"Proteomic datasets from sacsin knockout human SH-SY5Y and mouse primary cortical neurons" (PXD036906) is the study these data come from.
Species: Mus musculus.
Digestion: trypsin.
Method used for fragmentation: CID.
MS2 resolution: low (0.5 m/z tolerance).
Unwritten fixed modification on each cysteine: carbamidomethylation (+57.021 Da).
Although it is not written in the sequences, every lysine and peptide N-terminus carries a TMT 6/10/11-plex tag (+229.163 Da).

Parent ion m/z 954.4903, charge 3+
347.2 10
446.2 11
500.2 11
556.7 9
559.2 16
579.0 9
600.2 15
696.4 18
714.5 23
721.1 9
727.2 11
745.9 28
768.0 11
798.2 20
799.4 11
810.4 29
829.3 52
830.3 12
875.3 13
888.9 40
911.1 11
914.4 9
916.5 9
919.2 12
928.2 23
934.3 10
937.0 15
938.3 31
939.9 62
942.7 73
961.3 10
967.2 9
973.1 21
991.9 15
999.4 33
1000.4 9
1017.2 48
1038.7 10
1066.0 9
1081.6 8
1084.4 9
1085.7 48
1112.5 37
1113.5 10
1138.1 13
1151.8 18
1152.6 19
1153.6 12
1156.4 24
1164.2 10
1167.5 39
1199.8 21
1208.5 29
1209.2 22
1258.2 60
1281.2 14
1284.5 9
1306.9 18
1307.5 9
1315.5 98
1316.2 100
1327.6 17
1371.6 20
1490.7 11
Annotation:
- y3, 347.2
- y4, 446.2
- y5, 559.2
- b3, 600.2
- y6, 696.4
- b4, 714.5
- b11^2, 745.9
- y13^2, 768.0
- y7, 810.4
- b5, 829.3
- b5 M+1, 830.3
- y15^2, 875.3
- b14^2, 888.9
- a6, 914.4
- y8, 938.3
- b7, 999.4
- b7 M+1, 1000.4
- y18^2, 1017.2
- y9, 1085.7
- b8, 1112.5
- b8 M+1, 1113.5
- b18^2, 1151.8
- y10, 1156.4
- b19^2, 1208.5
- b20^2, 1258.2
- y22^2, 1281.2
- y11, 1284.5
- b21^2, 1315.5
- b10, 1327.6
- y12, 1371.6
- b11, 1490.7
Possible identities:
1. AWLNDIGLSQYSQAFQNHLVDGR (almost certain, 99%)
PTMs: only the fixed ones
Error: +1.1 ppm
Bonds covered: 18 of 22
Protein match: Kazrin (Kazn, Q69ZS8)
Location: 535-557
Neutral mass: 2860.449 Da
Stretches of unproven order: W2-L3, I6-G7, S9-Q10, G22-R23